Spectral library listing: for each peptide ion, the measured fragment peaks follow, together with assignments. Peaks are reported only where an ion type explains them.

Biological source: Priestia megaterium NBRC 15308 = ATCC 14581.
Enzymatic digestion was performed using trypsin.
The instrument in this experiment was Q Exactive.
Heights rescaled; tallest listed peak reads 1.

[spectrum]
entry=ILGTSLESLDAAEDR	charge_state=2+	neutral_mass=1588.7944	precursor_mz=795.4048
158.0922|0.11 [y1-NH3]
159.0755|0.10 [int(GT)]
171.1129|0.04 [int(LG)]
173.1277|0.13 [int(SL-CO)]
175.1189|0.44 [y1]
199.1804|0.63 [a2]
201.1233|0.10 [int(SL)]
227.1742|0.28 [b2]
243.1332|0.07 [int(LE)]
254.1495|0.14 [int(LGT-H2O)]
272.1600|0.04 [int(LGT)]
284.1935|0.09 [b3]
290.1447|0.20 [y2]
419.1875|0.07 [y3]
454.2697|0.06 [b5-H2O]
490.2243|0.11 [y4]
561.2617|1.00 [y5]
676.2849|0.20 [y6]
789.3686|0.12 [y7]
876.4052|0.74 [y8]
987.4394|0.09 [y9-H2O]
988.4244|0.07 [y9-NH3]
1005.4395|0.37 [y9]
1118.5323|0.12 [y10]
1205.5590|0.16 [y11]
1363.6393|0.13 [y13]
Reliability: 0.99

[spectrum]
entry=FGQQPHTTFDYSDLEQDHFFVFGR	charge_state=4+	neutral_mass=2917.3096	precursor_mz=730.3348
205.0970|0.16 [b2]
207.1240|0.08 [int(PH-CO)]
215.1147|0.04 [y2-NH3]
215.1373|0.03 [int(LE-CO)]
232.1402|0.15 [y2]
235.1188|0.52 [int(PH)]
239.1133|0.12 [int(HT)]
243.1338|0.05 [int(LE)]
251.1019|0.13 [int(YS)]
279.0952|0.06 [int(DY)]
285.1337|0.06 [int(HF)]
333.1566|0.12 [b3]
348.1188|0.04 [int(DYS-H2O)]
362.1810|0.11 [y3-NH3]
366.1288|0.04 [int(DYS)]
379.2082|0.39 [y3]
478.2766|0.27 [y4]
567.7783|0.05 [y9-H2O++]
625.3455|0.60 [y5]
699.3074|0.13 [int(PHTTFD)]
772.4133|0.62 [y6]
909.4725|1.00 [y7]
1024.4974|0.27 [y8]
1135.5343|0.24 [y9-NH3]
1152.5583|0.25 [y9]
1159.5067|0.05 [b10]
1263.5844|0.20 [y10-H2O]
1281.6022|0.18 [y10]
1394.6866|0.31 [y11]
1509.7148|0.06 [y12]
1596.7445|0.13 [y13]
1759.7990|0.13 [y14]
2343.0388|0.04 [y19-H2O]
Reliability: 0.99

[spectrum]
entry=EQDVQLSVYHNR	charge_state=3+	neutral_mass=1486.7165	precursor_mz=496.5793
110.0714|0.15 [immonium H]
136.0756|0.32 [immonium Y]
158.0924|0.05 [y1-NH3]
159.1125|0.21 [int(SV-CO)]
169.0964|0.05 [int(SV-H2O)]
175.1187|0.29 [y1]
183.1121|0.06 [int(LS-H2O)]
187.1075|0.52 [int(SV)]
201.1232|0.43 [int(LS)]
213.6141|0.11 [y3++]
215.1020|0.13 [int(DV)]
228.1336|0.10 [int(VQ)]
240.0975|0.48 [b2-H2O]
272.1333|0.13 [y2-NH3]
289.1615|0.22 [y2]
301.1288|0.12 [int(YH)]
343.1610|0.08 [int(QDV)]
355.1239|0.43 [b3-H2O]
426.2214|0.43 [y3]
499.7608|0.13 [y8-H2O++]
572.2549|0.07 [y4-NH3]
589.2835|1.00 [y4]
688.3503|0.25 [y5]
758.3576|0.07 [y6-NH3]
775.3828|0.78 [y6]
888.4664|0.30 [y7]
999.5032|0.15 [y8-NH3]
Reliability: 0.99

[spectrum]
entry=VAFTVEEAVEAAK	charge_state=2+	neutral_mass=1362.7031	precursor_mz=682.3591
102.0551|0.03 [immonium E]
120.0809|1.00 [immonium F]
129.1022|0.26 [y1-H2O]
130.0861|0.13 [y1-NH3]
143.1178|0.29 [a2]
147.1127|0.16 [y1]
171.1125|0.32 [b2]
191.1174|0.03 [int(AF-CO)]
201.0868|0.05 [int(EA)]
201.1233|0.14 [y2-NH3]
218.1496|0.07 [y2]
219.1129|0.04 [int(AF)]
221.1285|0.13 [int(FT-CO)]
229.1182|0.07 [int(VE)]
231.1126|0.17 [int(FT-H2O)]
249.1234|0.10 [int(FT)]
289.1867|0.13 [y3]
300.1558|0.06 [int(EAV)]
302.1493|0.17 [int(AFT-H2O)]
312.1182|0.04 [int(EEA-H2O)]
318.1790|0.04 [b3]
320.1618|0.04 [int(AFT)]
330.1302|0.06 [int(EEA)]
371.1943|0.04 [int(AVEA)]
400.2196|0.04 [y4-H2O]
401.2190|0.11 [b4-H2O]
418.2282|0.15 [y4]
517.2960|0.05 [y5]
588.3363|0.10 [y6]
673.3564|0.04 [parent-H2O++]
717.3719|0.09 [y7]
846.4197|0.19 [y8]
945.4944|0.13 [y9]
946.4809|0.05 [b9]
1046.5319|0.05 [y10]
Reliability: 0.99